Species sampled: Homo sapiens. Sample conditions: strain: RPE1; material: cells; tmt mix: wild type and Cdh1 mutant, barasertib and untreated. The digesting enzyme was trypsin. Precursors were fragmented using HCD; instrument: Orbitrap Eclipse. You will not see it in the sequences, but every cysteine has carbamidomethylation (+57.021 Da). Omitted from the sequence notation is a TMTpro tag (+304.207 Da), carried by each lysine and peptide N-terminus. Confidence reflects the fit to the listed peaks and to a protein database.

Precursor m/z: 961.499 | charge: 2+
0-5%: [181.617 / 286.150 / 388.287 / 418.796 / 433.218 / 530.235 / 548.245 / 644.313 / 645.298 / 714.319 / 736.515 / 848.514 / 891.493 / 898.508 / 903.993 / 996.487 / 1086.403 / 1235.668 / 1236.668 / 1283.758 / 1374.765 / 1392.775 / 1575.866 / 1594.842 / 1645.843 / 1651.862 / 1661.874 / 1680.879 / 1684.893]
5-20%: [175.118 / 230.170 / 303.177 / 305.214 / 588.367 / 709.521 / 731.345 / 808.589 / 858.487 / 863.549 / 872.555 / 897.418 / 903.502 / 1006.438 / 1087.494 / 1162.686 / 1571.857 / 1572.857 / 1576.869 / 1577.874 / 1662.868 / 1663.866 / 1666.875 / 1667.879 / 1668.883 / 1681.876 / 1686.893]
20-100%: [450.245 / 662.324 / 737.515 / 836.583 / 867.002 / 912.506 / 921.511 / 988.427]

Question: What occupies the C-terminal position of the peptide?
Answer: Residue: arginine (R).

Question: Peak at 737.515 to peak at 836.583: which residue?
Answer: Observed 99.068, residue mass 99.068, matched to valine (V).

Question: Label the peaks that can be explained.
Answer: 175.118 y1 +R, 303.177 y2 +Q, 450.245 y3 +F, 662.324 y5 +PD, 1086.403 y8 +PCS[+79.9663], 737.515 b1 +K, 836.583 b2 +V, 286.150 y2-NH3, 433.218 y3-NH3, 548.245 y4-NH3, 644.313 y5-H2O, 645.298 y5-NH3, 731.345 y6-H3PO4, 988.427 y8-H3PO4, 1087.494 y9-H3PO4, 1162.686 b5-H3PO4, 1374.765 b7-H3PO4, 709.521 a1, 808.589 a2, 912.506 precursor-H3PO4^2+, 305.214 cleaved tag

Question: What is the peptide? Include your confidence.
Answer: KVPCS[+79.9663]PDFQR (0.99)

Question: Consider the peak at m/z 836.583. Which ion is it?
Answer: The identity of the m/z 836.583 peak is b2: the first 2 residues (KV), charge 1+.